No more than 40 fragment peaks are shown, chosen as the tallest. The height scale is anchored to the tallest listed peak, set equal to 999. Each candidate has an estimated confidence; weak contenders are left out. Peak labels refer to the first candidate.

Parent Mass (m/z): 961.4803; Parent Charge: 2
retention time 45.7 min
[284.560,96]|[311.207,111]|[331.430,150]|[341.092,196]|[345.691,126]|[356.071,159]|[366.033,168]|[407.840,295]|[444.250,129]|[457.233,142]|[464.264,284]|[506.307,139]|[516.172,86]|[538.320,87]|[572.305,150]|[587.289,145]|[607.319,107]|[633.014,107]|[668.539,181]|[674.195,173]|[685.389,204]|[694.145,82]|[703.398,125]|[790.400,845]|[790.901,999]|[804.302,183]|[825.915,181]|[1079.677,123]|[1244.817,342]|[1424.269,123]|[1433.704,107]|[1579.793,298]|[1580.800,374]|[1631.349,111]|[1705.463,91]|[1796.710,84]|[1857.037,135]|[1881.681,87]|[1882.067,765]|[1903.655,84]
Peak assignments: 790.400 is y13++ | 790.901 is y13++ isotope | 825.915 is y14++ | 1579.793 is y13 | 1580.800 is y13 isotope
Putative peptide: AEAAPYNNELDLDIFVK, 0.55; or another sequence or form, 0.45

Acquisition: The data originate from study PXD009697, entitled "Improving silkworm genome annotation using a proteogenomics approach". Sampled organism(s): Bombyx mori. Enzyme: trypsin. Source instrument: LTQ Orbitrap.